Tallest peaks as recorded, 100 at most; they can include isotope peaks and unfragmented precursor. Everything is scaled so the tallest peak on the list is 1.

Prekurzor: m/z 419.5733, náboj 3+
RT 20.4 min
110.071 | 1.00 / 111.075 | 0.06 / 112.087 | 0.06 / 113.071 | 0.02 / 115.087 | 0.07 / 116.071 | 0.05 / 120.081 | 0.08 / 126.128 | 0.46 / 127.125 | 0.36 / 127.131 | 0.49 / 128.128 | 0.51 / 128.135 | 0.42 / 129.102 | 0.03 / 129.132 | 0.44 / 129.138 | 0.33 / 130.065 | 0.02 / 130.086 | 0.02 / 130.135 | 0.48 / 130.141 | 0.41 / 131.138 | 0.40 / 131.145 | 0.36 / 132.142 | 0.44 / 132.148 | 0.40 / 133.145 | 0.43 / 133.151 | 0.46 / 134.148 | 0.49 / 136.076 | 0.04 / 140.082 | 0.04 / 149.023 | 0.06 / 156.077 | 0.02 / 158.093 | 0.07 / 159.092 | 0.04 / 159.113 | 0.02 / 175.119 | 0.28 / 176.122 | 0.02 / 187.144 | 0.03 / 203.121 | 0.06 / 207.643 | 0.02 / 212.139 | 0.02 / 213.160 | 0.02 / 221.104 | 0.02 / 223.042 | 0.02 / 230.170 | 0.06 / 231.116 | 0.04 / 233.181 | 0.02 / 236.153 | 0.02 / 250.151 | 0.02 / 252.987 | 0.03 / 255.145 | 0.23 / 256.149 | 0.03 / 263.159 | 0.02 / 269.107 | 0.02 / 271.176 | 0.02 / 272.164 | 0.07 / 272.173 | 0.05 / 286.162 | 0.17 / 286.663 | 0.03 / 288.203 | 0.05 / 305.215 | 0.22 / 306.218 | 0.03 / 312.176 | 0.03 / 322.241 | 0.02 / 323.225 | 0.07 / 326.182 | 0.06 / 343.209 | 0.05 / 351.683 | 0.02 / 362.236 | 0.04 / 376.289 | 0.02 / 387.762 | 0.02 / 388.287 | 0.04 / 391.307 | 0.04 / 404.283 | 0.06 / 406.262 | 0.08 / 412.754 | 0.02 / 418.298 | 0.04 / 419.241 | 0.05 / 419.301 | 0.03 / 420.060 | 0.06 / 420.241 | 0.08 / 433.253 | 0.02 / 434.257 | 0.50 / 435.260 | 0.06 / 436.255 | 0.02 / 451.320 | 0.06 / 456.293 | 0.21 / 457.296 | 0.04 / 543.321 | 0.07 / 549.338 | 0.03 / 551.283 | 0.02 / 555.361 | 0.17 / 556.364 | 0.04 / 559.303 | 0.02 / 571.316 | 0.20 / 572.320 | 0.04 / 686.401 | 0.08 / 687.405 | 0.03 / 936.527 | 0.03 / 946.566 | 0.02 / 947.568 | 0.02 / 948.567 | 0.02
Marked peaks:
- 175.119: y1 +R
- 272.173: y2 +P
- 343.209: y3 +A
- 456.293: y4 +L
- 555.361: y5 +V
- 686.401: y6 +M
- 434.257: b1 +(tmtpro)-E
- 571.316: b2 +H
- 286.162: b2++
- 351.683: b3++ +M
- 158.093: y1-NH3
- 255.145: y2-NH3
- 326.182: y3-NH3
- 406.262: a1
- 543.321: a2
- 203.121: int MV-CO
- 213.160: int VL
- 231.116: int MV
- 269.107: int HM
- 110.071: immonium H
- 112.087: immonium R-NH3
- 305.215: intact tag
- 126.128: tag reporter
- 127.125: tag reporter
- 127.131: tag reporter
- 128.128: tag reporter
- 128.135: tag reporter
- 129.132: tag reporter
- 129.138: tag reporter
- 130.135: tag reporter
- 130.141: tag reporter
- 131.138: tag reporter
- 131.145: tag reporter
- 132.142: tag reporter
- 132.148: tag reporter
- 133.145: tag reporter
- 133.151: tag reporter
- 134.148: tag reporter
- 111.075: immonium H iso1
- 176.122: y1 iso1
- 256.149: y2-NH3 iso1
- 286.663: b2++ iso1
- 306.218: intact tag iso1
- 435.260: b1 iso1
- 457.296: y4 iso1
- 556.364: y5 iso1
- 572.320: b2 iso1
- 687.405: y6 iso1
Interpretation: (tmtpro)-EHMVLAPR - almost certain
Elemental formula: C49[13C]7H94N14[15N]2O14S
Explained intensity: 86%
Bonds covered: 7 of 7
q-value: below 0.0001
From protein: Chromatin assembly factor 1 subunit A (CHAF1A, Q13111)
Protein positions: 475-482
Organism: Homo sapiens
Precursor neutral mass: 1255.698 Da

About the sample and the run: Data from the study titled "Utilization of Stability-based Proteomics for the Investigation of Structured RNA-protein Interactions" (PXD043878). Taxonomy: Homo sapiens. Sample conditions: strain: LNCaP; material: nuclear lysate. The peptides come from proteins digested with trypsin. Note that the data were acquired on Orbitrap Exploris 480 with HCD fragmentation.